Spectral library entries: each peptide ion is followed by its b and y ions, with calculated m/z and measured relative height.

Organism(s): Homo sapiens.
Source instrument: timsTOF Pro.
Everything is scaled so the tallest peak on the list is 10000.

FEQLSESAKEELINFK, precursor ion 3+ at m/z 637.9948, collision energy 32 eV
(294.181;5000) = y2
(405.177;8975) = b3
(408.224;6084) = y3
(446.742;5239) = y7^2
(521.308;3313) = y4
(589.824;602) = y10^2
(605.293;7046) = b5
(634.392;4397) = y5
(654.346;7529) = y11^2
(696.338;6929) = b12^2
(697.862;7832) = y12^2
(734.336;6504) = b6
(754.404;5181) = y13^2
(763.435;6084) = y6
(809.902;5903) = b14^2
(818.433;10000) = y14^2
(882.954;6626) = y15^2
(883.436;3013) = b15^2
(892.477;2891) = y7
(1020.572;4639) = y8
(1091.609;4939) = y9
(1178.642;2169) = y10
(1394.716;2771) = y12

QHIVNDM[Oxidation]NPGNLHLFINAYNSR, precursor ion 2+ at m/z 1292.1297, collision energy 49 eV
(379.209;4961) = b3
(592.320;9541) = b5
(707.347;2671) = b6
(837.421;10000) = y7
(968.425;6182) = b8
(1234.633;8550) = y10

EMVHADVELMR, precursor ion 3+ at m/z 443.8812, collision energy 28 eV
(306.159;6689) = y2
(419.243;4014) = y3
(485.742;4905) = y8^2
(497.218;5605) = b4
(548.286;7007) = y4
(568.255;4204) = b5
(578.262;573) = b10^2
(600.797;7900) = y10^2
(647.354;6113) = y5
(683.282;10000) = b6
(762.381;7261) = y6
(833.419;7007) = y7
(970.477;2803) = y8

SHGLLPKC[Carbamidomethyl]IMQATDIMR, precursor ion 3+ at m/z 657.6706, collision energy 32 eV
(367.221;4070) = b7^2
(619.788;5483) = y10^2
(633.328;2871) = b11^2
(706.355;1976) = y6
(732.362;3906) = y12^2
(733.436;10000) = b7
(893.466;1647) = b8
(1078.538;2141) = y9
(1137.591;494) = b10
(1238.569;3271) = y10
(1366.664;1177) = y11

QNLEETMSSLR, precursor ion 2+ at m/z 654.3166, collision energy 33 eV
(375.235;10000) = y3
(593.308;4736) = y5
(614.278;7896) = b5
(694.355;5527) = y6
(823.398;5063) = y7
(952.440;5591) = y8

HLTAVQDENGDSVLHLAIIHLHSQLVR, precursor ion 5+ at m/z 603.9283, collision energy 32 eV
(251.150;6772) = b2
(352.198;3613) = b3
(423.235;4839) = b4
(495.286;1161) = y8^2
(515.330;4646) = y4
(522.303;6519) = b5
(602.362;9937) = y5
(643.888;4258) = y11^2
(700.430;7485) = y12^2
(739.421;5161) = y6
(765.389;5098) = b7
(768.960;6772) = y13^2
(825.502;4128) = y14^2
(852.505;4065) = y7
(989.564;10000) = y8
(1102.648;2323) = y9
(1183.632;7549) = y21^2
(1215.732;2710) = y10
(1286.769;3547) = y11

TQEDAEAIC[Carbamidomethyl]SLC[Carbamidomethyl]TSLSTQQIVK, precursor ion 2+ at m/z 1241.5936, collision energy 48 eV
(246.181;3674) = y2
(359.265;7539) = y3
(474.183;2349) = b4
(487.324;2803) = y4
(545.220;1477) = b5
(615.382;2235) = y5
(674.263;2727) = b6
(716.430;947) = y6
(745.300;1970) = b7
(803.462;3977) = y7
(858.384;10000) = b8
(1003.578;2878) = y9
(1104.626;2500) = y10
(1264.657;947) = y11
(1377.741;2842) = y12
(1624.803;1628) = y14

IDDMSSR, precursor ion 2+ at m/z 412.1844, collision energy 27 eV
(262.151;3872) = y2
(349.183;3970) = y3
(480.223;3677) = y4
(595.250;7451) = y5
(649.250;4558) = b6
(710.277;10000) = y6

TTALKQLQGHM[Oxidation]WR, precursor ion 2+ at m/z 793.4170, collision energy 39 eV
(361.198;10000) = y2
(645.293;4333) = y4
(702.314;5498) = y5
(756.461;9609) = b7
(830.373;4666) = y6
(943.457;8223) = y7
(1411.715;3889) = b12

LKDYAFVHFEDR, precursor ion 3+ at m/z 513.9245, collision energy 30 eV
(352.162;4873) = y5^2
(357.213;2068) = b3
(419.188;4250) = y3
(419.229;1813) = b7^2
(475.230;3625) = y7^2
(510.749;3201) = y8^2
(566.257;5522) = y4
(591.314;1671) = b5
(592.280;3625) = y9^2
(649.794;4106) = y10^2
(703.316;10000) = y5
(713.841;3003) = y11^2
(802.384;5127) = y6
(837.451;3994) = b7
(949.453;1473) = y7
(1020.490;3059) = y8
(1183.553;1699) = y9
(1298.580;1445) = y10

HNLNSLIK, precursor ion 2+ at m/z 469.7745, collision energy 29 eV
(252.109;6108) = b2
(365.193;5688) = b3
(479.236;2395) = b4
(566.268;10000) = b5
(574.356;4011) = y5
(679.352;6465) = b6
(687.440;1317) = y6
(792.436;2874) = b7
(801.483;3533) = y7